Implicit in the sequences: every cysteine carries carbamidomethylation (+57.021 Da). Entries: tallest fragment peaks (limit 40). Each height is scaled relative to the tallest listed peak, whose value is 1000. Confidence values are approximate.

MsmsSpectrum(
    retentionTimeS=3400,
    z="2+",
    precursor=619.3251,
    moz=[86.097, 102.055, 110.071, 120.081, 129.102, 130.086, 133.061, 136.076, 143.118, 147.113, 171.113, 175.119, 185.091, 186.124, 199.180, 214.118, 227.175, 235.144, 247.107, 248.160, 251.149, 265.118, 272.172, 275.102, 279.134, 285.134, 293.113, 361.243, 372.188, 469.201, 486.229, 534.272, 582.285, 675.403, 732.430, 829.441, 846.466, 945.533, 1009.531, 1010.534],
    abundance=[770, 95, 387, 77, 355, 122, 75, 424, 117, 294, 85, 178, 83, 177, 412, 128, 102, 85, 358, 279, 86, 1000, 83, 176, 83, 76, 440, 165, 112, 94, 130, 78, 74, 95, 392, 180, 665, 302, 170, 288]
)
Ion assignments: y1 +K (147.11), y2 +T (248.16), y3 +I (361.24), y6 +SNL (675.40), y7 +G (732.43), y8 +N (846.47), y9 +V (945.53), b2 +EY (293.11), y1-H2O (129.10), y1-NH3 (130.09), y8-NH3 (829.44), b2-H2O (275.10), a1 (102.06), a2 (265.12), internal-VN-CO (186.12), internal-LI-CO (199.18), internal-VN (214.12), internal-LI (227.18), internal-GSNL (372.19), Imm-L/I (86.10), Imm-Y (136.08)
Candidate: EYVNGSNLITK
Probability: 99%
Chemical formula: C54H88N14O19 | Monoisotopic mass: 1236.6350 Da | Matched intensity: 72% | Cleavages seen: 7 of 10 | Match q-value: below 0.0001 | Stretches of unproven order: E1-Y2, S6-L8

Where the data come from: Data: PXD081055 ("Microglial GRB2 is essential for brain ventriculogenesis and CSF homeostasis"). Sample origin: Mus musculus. Experimental condition: material: whole brain; genotype: wild type (Grb2 fl/fl control). Enzyme used for proteolysis: trypsin. The peptide ions were fragmented by HCD; the mass spectrometer was Q Exactive Plus.